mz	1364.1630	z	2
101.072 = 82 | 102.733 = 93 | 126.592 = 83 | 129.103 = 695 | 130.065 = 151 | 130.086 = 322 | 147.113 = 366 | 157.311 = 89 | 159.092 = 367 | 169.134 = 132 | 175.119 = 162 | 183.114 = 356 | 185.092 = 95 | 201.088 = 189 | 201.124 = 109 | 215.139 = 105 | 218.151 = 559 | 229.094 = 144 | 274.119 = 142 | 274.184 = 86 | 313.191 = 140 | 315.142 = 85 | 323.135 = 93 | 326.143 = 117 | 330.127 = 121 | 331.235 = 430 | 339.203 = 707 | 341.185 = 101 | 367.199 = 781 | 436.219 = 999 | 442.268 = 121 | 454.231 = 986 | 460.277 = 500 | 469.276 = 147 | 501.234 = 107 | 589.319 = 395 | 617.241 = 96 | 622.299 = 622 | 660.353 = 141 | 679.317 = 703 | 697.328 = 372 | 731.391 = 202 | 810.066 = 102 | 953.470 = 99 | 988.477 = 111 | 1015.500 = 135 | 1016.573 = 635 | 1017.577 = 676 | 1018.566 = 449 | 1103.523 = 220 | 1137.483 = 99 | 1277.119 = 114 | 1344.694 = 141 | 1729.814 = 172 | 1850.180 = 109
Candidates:
#1 (pyro)-QAALSWGATEGQAELKDEQAAEEIAK, 0.99
Elemental formula: C117H183N31O44; Calculated mass: 2726.3035 Da; Precursor error: +2.9 ppm; Explained intensity: 68%; Cleavages seen: 13 of 25; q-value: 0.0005; Organism: Neurospora crassa; Precursor neutral mass: 2726.311 Da; Residues whose order the peaks leave open: Q1-L4, W6-G7, A8-E14, L15-K16, E18-Q19
Ions assigned: 147.113 (y_1), 218.151 (y_2), 331.235 (y_3), 460.277 (y_4), 589.319 (y_5), 660.353 (y_6), 731.391 (y_7), 988.477 (y_9), 1103.523 (y_10), 1344.694 (y_12), 367.199 (b_4), 454.231 (b_5), 697.328 (b_7), 129.103 (y_1-H2O), 130.086 (y_1-NH3), 201.124 (y_2-NH3), 442.268 (y_4-H2O), 436.219 (b_5-H2O), 622.299 (b_6-H2O), 679.317 (b_7-H2O), 339.203 (a_4), 201.088 (internal AE), 274.119 (internal SW), 330.127 (internal AEE), 501.234 (internal KDEQ), 101.072 (Q immonium), 159.092 (W immonium)

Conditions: The sample comes from Neurospora crassa. Sample details: strain: FGSC 2489; genotype: wild type; medium: Vogel's salts, pre-grown on 2% sucrose; treatment: D-galacturonic acid + L-rhamnose; dose: 1 mM each; time: 2 minute. Proteins were cut into peptides with trypsin. Data acquired on Q Exactive.